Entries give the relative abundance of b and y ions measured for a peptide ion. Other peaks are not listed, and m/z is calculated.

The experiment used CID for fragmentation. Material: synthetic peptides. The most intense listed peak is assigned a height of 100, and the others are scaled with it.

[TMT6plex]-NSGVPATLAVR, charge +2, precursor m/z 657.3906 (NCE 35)
274.19	1 y(2)+
344.21	19 b(1)+
345.22	9 y(3)+
413.76	1 y(8)++
431.25	12 b(2)+
458.31	4 y(4)+
485.79	3 y(10)++
488.27	36 b(3)+
559.36	35 y(5)+
587.34	100 b(4)+
630.39	4 y(6)+
684.39	2 b(5)+
727.45	90 y(7)+
755.42	10 b(6)+
826.51	8 y(8)+
856.47	17 b(7)+
883.54	24 y(9)+
969.56	13 b(8)+
970.57	37 y(10)+
1040.59	22 b(9)+
1139.66	21 b(10)+

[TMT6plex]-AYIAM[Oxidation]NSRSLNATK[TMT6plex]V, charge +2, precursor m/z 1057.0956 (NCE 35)
301.21	3 b(1)+
464.27	23 b(2)+
475.34	23 y(2)+
559.35	7 y(8)++
576.39	20 y(3)+
577.35	33 b(3)+
647.43	23 y(4)+
648.39	30 b(4)+
659.89	7 y(10)++
733.40	3 y(11)++
761.47	20 y(5)+
769.40	3 b(12)++
819.93	7 b(13)++
825.46	3 y(13)++
874.56	30 y(6)+
907.00	7 y(14)++
909.47	7 b(6)+
961.59	30 y(7)+
996.50	7 b(7)+
998.56	100 b(14)++
1117.69	10 y(8)+
1152.60	7 b(8)+
1204.72	10 y(9)+
1318.76	13 y(10)+
1352.72	10 b(10)+
1465.80	7 y(11)+
1466.76	10 b(11)+
1536.84	10 y(12)+
1537.80	17 b(12)+
1638.85	7 b(13)+
1649.92	3 y(13)+
1812.98	3 y(14)+

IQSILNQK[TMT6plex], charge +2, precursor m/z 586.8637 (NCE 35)
242.15	29 b(2)+
329.18	17 b(3)+
366.23	7 y(4)++
376.28	78 y(1)+
422.78	3 y(5)++
442.27	15 b(4)+
466.29	17 y(6)++
504.33	47 y(2)+
530.32	19 y(7)++
555.35	43 b(5)+
618.38	98 y(3)+
669.39	11 b(6)+
731.46	92 y(4)+
797.45	14 b(7)+
844.55	24 y(5)+
931.58	100 y(6)+

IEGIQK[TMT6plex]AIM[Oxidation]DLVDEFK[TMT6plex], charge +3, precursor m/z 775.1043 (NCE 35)
243.13	5 b(2)+
300.16	5 b(3)+
376.28	77 y(1)+
384.21	3 y(4)++
413.24	3 b(4)+
433.74	2 y(5)++
449.78	3 b(6)++
485.30	12 b(7)++
490.29	7 y(6)++
523.34	90 y(2)+
541.30	17 b(5)+
547.80	4 y(7)++
615.36	24 b(9)++
621.32	8 y(8)++
652.39	69 y(3)+
672.87	86 b(10)++
677.86	5 y(9)++
713.38	17 y(10)++
729.42	100 b(11)++
767.41	93 y(4)+
778.95	3 b(12)++
836.46	48 b(13)++
866.48	74 y(5)+
892.01	13 y(11)++
898.56	12 b(6)+
900.98	36 b(14)++
956.04	13 y(12)++
969.59	22 b(7)+
974.52	39 b(15)++
979.57	12 y(6)+
1012.58	26 y(13)++
1041.09	16 y(14)++
1082.68	14 b(8)+
1094.59	20 y(7)+
1105.61	1 y(15)++
1229.71	2 b(9)+
1241.63	18 y(8)+
1344.74	2 b(10)+
1354.71	6 y(9)+
1425.75	3 y(10)+

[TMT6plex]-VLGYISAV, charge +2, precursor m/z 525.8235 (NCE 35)
189.12	11 y(2)+
276.16	33 y(3)+
389.24	22 y(4)+
442.32	11 b(2)+
499.34	11 b(3)+
662.41	33 b(4)+
775.49	100 b(5)+
862.52	44 b(6)+
933.56	22 b(7)+

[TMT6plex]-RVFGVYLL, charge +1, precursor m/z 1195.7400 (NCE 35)
386.27	17 b(1)+
485.34	8 b(2)+
632.41	10 b(3)+
689.43	9 b(4)+
788.50	20 b(5)+
810.48	2 y(7)+
951.56	51 b(6)+
1064.65	100 b(7)+

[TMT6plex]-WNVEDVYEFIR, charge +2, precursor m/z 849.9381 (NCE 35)
288.20	1 y(2)+
416.25	14 b(1)+
435.27	21 y(3)+
530.29	17 b(2)+
564.31	3 y(4)+
629.36	13 b(3)+
727.38	7 y(5)+
758.40	21 b(4)+
826.45	100 y(6)+
873.43	97 b(5)+
941.47	19 y(7)+
972.50	31 b(6)+
1070.52	20 y(8)+
1135.56	11 b(7)+
1169.58	13 y(9)+
1264.60	32 b(8)+
1283.63	30 y(10)+
1411.67	12 b(9)+
1524.76	13 b(10)+